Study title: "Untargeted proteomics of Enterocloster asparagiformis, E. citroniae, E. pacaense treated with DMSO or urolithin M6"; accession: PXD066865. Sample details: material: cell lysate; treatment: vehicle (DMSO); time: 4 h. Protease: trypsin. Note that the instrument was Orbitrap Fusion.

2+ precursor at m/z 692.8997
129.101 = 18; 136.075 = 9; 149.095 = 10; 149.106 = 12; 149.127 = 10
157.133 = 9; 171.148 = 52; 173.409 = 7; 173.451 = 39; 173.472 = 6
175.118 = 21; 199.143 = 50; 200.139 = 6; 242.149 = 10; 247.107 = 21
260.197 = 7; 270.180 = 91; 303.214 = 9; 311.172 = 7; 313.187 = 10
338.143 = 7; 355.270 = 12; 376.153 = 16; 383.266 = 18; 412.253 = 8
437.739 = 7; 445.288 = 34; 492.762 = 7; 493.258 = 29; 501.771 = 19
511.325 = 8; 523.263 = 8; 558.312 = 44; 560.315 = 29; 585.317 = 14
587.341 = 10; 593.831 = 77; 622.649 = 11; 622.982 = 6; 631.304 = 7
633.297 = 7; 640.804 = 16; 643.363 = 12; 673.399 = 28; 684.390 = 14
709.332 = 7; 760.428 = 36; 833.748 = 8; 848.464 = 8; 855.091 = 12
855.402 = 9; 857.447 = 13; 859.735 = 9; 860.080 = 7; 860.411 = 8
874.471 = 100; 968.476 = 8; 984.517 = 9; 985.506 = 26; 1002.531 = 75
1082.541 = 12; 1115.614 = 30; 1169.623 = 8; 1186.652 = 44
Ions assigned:
a(2): 171.15
y(1): 175.12
b(2): 199.14
internal AK: 200.14
internal LQ: 242.15
b(3): 270.18
y(2): 303.21
internal ALQ: 313.19
a(4): 355.27
b(4): 383.27
internal VALQ: 412.25
y(8)^2+: 437.74
y(4): 445.29
y(9)-18^2+: 492.76
y(9)-17^2+: 493.26
y(9)^2+: 501.77
b(5): 511.33
y(10)^2+: 558.31
y(5): 560.32
y(11)-17^2+: 585.32
y(11)^2+: 593.83
y(12)^2+: 643.36
y(6): 673.40
precursor-17^2+: 684.39
y(7): 760.43
y(8)-17: 857.45
y(8): 874.47
y(9)-18: 984.52
y(9)-17: 985.51
y(9): 1002.53
y(10): 1115.61
y(11)-17: 1169.62
y(11): 1186.65
First choice: VVALQNSIDAAKR
Chance of being right: 99%
Modifications: none | Calculated mass: 1383.7834 Da | Matched intensity: 74% | Bond coverage: 11 of 12 | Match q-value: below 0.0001 | Taxon: Enterocloster hominis | Neutral mass: 1383.785 Da | Order not fixed by the main ion series: none